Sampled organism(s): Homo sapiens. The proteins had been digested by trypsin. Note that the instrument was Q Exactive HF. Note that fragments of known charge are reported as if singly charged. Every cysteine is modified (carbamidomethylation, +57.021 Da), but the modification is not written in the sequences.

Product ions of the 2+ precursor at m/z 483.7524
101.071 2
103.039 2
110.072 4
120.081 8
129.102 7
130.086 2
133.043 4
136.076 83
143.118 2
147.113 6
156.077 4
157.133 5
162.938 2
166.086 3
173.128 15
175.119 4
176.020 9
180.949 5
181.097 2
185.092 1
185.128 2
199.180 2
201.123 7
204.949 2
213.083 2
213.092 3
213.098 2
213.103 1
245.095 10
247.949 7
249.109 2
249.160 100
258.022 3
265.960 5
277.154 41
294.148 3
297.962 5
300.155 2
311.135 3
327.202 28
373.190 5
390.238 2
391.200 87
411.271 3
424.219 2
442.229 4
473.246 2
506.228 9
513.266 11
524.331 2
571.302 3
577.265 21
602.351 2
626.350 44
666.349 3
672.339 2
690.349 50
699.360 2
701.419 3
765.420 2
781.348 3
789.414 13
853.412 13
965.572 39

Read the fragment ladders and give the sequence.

Precursor m/z 483.7524 at 2+ works out to 965.490 Da neutral mass.

With water plus a proton (19.018) as the starting point, the y ladder from the C-terminus reads:
y1 147.113: +128.095 = K
y2 294.148: +147.035 = M(+15.99)
y3 391.200: +97.052 = P
y4 506.228: +115.028 = D
y5 577.265: +71.037 = A
y6 690.349: +113.084 = L/I
y7 853.412: +163.063 = Y
Subtracting the last y ion from MH+: 113.09 = L/I

For the b series, read from the N-terminus and start from a proton (1.007):
b2 277.154: +276.147 = a gap consistent with L/I + Y
b3 390.238: +113.084 = L/I

matched_peptide = LYLADPM(ox)K; calculated_mass = 965.489 Da. The steps do not tell L from I, so the letters chosen there are not shown by the ladders.

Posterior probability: 99%
Peak labels: y1-H2O (129.10), y1-NH3 (130.09), Imm-Y (136.08), y1 (147.11), internal LA-CO (157.13), internal LA (185.13), internal PM(ox) (245.10), a2 (249.16), b2 (277.15), y2 (294.15), internal LAD (300.16), y3-CH4SO (327.20), y3-H2O (373.19), b3 (390.24), y3 (391.20), y4-CH4SO (442.23), y4 (506.23), y5-CH4SO (513.27), y5 (577.27), y6-CH4SO (626.35), y6-H2O (672.34), y6 (690.35), y7-CH4SO (789.41), y7 (853.41)